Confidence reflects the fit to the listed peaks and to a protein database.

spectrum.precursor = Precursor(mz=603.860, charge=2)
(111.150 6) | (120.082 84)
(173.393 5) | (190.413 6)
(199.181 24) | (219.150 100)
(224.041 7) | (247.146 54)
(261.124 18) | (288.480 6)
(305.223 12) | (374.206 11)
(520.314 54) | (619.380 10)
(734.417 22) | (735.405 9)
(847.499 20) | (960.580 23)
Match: FVIIDVPYIK (99%)
Chemical formula: C61H95N11O14; Share of listed intensity explained: 82%; Bonds covered: 5 of 9; Taxon: Bacillus subtilis; Neutral mass: 1205.705 Da; Order taken from the database: F1-V2, P7-K10
Assigned peaks: 520.314 y4, 619.380 y5, 734.417 y6, 847.499 y7, 960.580 y8, 247.146 b2, 219.150 a2, 261.124 internal PY, 120.082 imm F

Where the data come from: The sample under study is from Bacillus subtilis subsp. subtilis str. 168. Conditions of this sample: strain: 168. Digestion of the proteins employed trypsin. Run on Q Exactive.